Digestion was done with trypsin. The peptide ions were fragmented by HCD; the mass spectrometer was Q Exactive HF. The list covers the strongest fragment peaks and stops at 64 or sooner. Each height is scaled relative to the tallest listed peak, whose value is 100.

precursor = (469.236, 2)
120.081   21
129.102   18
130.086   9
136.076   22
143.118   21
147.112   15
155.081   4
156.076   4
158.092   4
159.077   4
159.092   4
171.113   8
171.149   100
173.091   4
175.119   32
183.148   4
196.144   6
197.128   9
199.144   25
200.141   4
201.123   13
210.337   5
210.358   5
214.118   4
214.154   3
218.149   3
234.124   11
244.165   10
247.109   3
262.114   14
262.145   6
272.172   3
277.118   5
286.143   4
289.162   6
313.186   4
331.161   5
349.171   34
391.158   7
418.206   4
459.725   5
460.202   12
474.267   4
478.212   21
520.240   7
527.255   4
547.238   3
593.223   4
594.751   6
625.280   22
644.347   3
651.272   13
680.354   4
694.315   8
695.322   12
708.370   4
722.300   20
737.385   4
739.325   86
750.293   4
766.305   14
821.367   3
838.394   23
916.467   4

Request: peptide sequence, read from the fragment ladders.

At charge 2+, a precursor m/z of 469.236 gives a neutral mass of 936.457 Da.

Reading from the C-terminal end, the y series starts at water plus a proton (19.018):
y1 147.112: +128.094 = K
y3 349.171: +202.059 = a gap (could be A + M, or C + V, or D + S, in either order)
y4 478.212: +129.041 = E
y5 625.280: +147.068 = F
y6 739.325: +114.045 = N
y7 838.394: +99.069 = V
The last y ion falls 99.07 short of MH+, which corresponds to V

b ladder (N-terminus first), start = proton (1.007):
b2 199.144: +198.137 = a gap consistent with V + V
b3 313.186: +114.042 = N

That gives VVNFE(202.059 Da)K; these steps do not settle the rest.

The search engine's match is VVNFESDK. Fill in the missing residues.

- SD: calculated 202.059, observed 202.059
Its calculated mass is 936.455 Da, and the precursor gives 936.457.

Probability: 99%
Fragment matches: y1 +K (147.11), y3 +SD (349.17), y4 +E (478.21), y5 +F (625.28), y6 +N (739.33), y7 +V (838.39), b2 +VV (199.14), b3 +N (313.19), y1-H2O (129.10), y1-NH3 (130.09), y3-H2O (331.16), y4-H2O (460.20), y6-NH3 (722.30), y7-NH3 (821.37), a2 (171.15), internal-VN (214.12), internal-FE (277.12), internal-NFE (391.16), immonium F (120.08)